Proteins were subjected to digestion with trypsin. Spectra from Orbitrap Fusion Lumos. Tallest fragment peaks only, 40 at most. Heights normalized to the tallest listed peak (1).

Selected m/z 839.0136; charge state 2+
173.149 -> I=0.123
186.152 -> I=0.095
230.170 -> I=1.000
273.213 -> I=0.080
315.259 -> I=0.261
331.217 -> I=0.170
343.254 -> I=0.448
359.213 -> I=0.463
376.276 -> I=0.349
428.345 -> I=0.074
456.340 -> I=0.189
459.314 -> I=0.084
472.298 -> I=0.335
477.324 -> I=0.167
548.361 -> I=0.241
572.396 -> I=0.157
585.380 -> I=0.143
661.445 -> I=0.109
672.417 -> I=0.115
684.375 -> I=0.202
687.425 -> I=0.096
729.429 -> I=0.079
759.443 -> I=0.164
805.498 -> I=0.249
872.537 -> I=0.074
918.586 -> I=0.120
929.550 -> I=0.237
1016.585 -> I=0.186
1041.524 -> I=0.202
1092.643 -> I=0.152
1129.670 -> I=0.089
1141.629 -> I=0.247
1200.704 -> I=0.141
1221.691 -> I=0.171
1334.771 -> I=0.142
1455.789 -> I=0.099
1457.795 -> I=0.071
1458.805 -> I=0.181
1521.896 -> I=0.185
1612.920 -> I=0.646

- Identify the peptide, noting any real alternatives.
  1. (tmt)-LIESSLGSIATK(tmt), 99%

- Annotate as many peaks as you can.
  intact tag 230.170
b1 343.254
y1 376.276
a1 315.259
y6 805.498
y3 548.361
b7 929.550
b2 456.340
b8 1016.585
y10 1221.691
y2 477.324
b5 759.443
y9 1092.643
b3 585.380
y11 1334.771
b10 1200.704
y7 918.586
b4 672.417
y4 661.445
b9 1129.670
y2-H2O 459.314
b6 872.537
a2 428.345

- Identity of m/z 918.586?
  That's y7 at m/z 918.586, in other words the last 7 residues (LGSIATK), charge 1+.